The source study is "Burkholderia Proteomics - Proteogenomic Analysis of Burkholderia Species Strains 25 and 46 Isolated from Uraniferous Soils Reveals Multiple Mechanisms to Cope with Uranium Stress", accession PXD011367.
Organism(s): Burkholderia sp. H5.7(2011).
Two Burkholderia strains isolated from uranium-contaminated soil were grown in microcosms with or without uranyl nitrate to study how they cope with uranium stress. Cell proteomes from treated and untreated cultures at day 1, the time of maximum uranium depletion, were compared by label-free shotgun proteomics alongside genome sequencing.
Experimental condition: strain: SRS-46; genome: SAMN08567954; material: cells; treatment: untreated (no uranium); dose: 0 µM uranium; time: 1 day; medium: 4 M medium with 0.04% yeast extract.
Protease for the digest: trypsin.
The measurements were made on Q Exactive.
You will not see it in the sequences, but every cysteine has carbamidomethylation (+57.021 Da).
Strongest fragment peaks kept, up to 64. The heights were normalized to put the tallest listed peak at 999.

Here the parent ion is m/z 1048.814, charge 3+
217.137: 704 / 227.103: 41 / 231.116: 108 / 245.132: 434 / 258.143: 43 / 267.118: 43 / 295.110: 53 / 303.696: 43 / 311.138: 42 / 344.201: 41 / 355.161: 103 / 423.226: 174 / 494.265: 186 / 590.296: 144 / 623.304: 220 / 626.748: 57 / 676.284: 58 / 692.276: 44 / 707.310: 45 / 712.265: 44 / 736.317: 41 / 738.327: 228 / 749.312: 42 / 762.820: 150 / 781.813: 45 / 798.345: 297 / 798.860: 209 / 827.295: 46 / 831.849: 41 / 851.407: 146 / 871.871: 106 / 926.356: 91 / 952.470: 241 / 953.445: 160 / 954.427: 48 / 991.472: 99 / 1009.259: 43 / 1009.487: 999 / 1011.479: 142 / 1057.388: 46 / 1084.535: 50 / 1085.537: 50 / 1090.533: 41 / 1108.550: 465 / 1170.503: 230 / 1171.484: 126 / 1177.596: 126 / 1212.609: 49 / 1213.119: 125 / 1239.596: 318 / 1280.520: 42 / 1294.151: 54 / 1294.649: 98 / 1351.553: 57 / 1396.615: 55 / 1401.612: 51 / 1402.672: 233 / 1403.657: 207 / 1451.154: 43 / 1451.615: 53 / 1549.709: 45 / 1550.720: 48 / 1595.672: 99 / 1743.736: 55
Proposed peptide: MIVDGECDHLPEQAFYMVGTIDEAFEK
Confidence: 99%
Mods: only the fixed ones; Matched intensity: 71%; Backbone bonds with an ion: 17 of 26; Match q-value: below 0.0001; Precursor neutral mass: 3143.420 Da; Stretches of unproven order: M1-I2, D4-H9, P11-E12, F25-K27
Fragment matches: 423.226 -> y3+, 494.265 -> y4+, 623.304 -> y5+, 738.327 -> y6+, 851.407 -> y7+, 952.470 -> y8+, 1009.487 -> y9+, 1108.550 -> y10+, 1239.596 -> y11+, 1402.672 -> y12+, 1549.709 -> y13+, 245.132 -> b2+, 344.201 -> b3+, 1057.388 -> b9+, 1170.503 -> b10+, 1396.615 -> b12+, 762.820 -> b13++, 1595.672 -> b14+, 798.345 -> b14++, 871.871 -> b15++, 258.143 -> y2-H2O+, 991.472 -> y9-H2O+, 1090.533 -> y10-H2O+, 217.137 -> a2+, 227.103 -> int(PE), 231.116 -> int(MV), 267.118 -> int(YM-CO), 295.110 -> int(YM), 311.138 -> int(FY), 355.161 -> int(PEQ), 1550.720 -> y13+ iso1